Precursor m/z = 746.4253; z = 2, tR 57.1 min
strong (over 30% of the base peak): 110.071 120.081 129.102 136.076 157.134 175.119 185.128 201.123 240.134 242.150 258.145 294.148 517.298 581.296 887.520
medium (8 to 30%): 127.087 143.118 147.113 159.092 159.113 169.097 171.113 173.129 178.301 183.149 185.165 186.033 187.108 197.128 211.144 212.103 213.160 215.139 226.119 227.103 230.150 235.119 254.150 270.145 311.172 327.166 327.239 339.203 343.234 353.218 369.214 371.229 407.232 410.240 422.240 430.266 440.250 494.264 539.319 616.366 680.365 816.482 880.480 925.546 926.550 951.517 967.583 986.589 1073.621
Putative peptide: AIGLSVASLVSSIM(+15.99)K
Confidence: 99%
Neutral mass: 1490.836 Da
Order not shown by the fragments: A1-I2, L4-V6, S8-L9
Identified fragments: 129.102: y1-H2O | 147.113: y1 | 157.134: a2 | 185.128: b2 | 230.150: y2-CH4SO | 240.134: int(GLS-H2O) | 242.150: b3 | 258.145: int(GLS) | 294.148: y2 | 343.234: y3-CH4SO | 371.229: int(IGLS) | 407.232: y3 | 430.266: y4-CH4SO | 494.264: y4 | 517.298: y5-CH4SO | 581.296: y5 | 616.366: y6-CH4SO | 680.365: y6 | 816.482: y8-CH4SO | 880.480: y8 | 887.520: y9-CH4SO | 951.517: y9 | 986.589: y10-CH4SO | 1073.621: y11-CH4SO

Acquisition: The sample material stems from Scylla paramamosain. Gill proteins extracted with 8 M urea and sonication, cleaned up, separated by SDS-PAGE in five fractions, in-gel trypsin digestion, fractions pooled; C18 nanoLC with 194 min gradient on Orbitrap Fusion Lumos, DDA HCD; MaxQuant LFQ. Protease for the digest: trypsin. The peptide ions were fragmented by HCD; the mass spectrometer was Orbitrap Fusion Lumos.